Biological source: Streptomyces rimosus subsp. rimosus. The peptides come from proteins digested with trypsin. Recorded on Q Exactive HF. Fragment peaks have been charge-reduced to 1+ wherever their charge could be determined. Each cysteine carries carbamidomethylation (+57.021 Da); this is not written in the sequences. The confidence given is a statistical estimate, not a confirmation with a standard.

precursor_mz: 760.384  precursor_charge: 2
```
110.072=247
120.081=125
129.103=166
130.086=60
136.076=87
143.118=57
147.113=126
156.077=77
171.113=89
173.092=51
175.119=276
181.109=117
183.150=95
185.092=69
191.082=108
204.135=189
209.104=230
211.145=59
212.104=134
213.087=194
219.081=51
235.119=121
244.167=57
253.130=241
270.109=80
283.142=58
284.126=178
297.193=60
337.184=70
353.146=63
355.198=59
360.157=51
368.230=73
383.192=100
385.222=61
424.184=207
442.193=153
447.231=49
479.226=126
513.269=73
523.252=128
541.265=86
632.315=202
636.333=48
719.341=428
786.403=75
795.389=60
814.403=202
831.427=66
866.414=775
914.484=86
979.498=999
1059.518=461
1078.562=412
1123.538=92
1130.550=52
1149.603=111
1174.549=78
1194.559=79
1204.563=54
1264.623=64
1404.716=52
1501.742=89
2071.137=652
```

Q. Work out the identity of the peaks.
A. 120.081: Imm-F | 143.118: int AV-CO | 171.113: int AV | 175.119: y(1) | 185.092: int PD-CO | 213.087: int PD | 270.109: int GPD | 284.126: int PDA | 353.146: b(4)-H2O | 383.192: int PDAV | 424.184: b(5)-H2O | 442.193: b(5) | 447.231: y(4) | 513.269: a(6) | 523.252: b(6)-H2O | 541.265: b(6) | 632.315: y(6) | 636.333: b(7)-H2O | 719.341: y(7) | 866.414: y(8) | 979.498: y(9) | 1078.562: y(10) | 1130.550: b(12) | 1149.603: y(11) | 1264.623: y(12)

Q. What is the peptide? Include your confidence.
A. TGPDAVLFSGQGSQR
How sure: 90%

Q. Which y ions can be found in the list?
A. y1, y4, y6, y7, y8, y9, y10, y11 and y12.

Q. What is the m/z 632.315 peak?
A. Peak at m/z 632.315, assigned y(6): the last 6 residues (GQGSQR), charge 1+.

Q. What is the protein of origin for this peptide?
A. Erythronolide synthase, modules 1 and 2 (eryA3, A0ABY3YTD1), residues 2090 to 2104.